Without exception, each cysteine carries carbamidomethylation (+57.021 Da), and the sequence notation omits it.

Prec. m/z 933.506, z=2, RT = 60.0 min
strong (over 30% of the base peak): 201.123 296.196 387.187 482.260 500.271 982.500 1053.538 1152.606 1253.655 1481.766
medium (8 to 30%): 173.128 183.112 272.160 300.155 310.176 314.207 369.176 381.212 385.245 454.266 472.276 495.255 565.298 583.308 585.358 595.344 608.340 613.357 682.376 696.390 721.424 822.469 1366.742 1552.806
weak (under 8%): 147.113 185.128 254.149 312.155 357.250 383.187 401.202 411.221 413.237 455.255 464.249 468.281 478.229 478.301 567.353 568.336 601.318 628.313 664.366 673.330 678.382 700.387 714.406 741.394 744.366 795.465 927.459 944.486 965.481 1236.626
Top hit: ISLADITVACTLLNAYK [near certain]
Mods: only the fixed ones
Molecular formula: C83H140N20O26S
Matched intensity: 83%
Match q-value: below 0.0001
Source protein: Elongation factor 1-gamma (NEZAVI_LOCUS11495, A0A9P0MRW8)
Residues: 150-166
Taxon: Nezara viridula
Residues whose order the peaks leave open: I1-S2
Fragment annotation: 1053.538 (y9); 1253.655 (y11); 500.271 (b5); 1152.606 (y10); 296.196 (b3-H2O); 982.500 (y8); 482.260 (b5-H2O); 387.187 (int(SLAD)); 1481.766 (y13); 201.123 (b2); 495.255 (y4); 300.155 (int(LAD)); 1366.742 (y12); 608.340 (y5); 1552.806 (y14); 385.245 (b4); 314.207 (b3); 822.469 (y7); 310.176 (y2); 173.128 (a2); 472.276 (a5); 272.160 (int(SLA)); 595.344 (b6-H2O); 381.212 (y3); 613.357 (b6); 183.112 (b2-H2O); 721.424 (y6); 696.390 (b7-H2O); 585.358 (a6); 147.113 (y1); 795.465 (b8-H2O); 357.250 (a4); 1236.626 (y11-NH3); 413.237 (int(LADI)); 714.406 (b7); 478.229 (y4-NH3); 185.128 (int(LA)); 254.149 (int(SLA-H2O)); 401.202 (int(ADIT)); 965.481 (y8-NH3)

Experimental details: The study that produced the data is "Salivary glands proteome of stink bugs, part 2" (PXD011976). The sample was prepared from Nezara viridula. Recorded for this sample: material: salivary glands; sex and stage: mature female; extract: soluble protein extract, trypsin digest. The digesting enzyme was trypsin. Instrument of acquisition: Q Exactive Plus.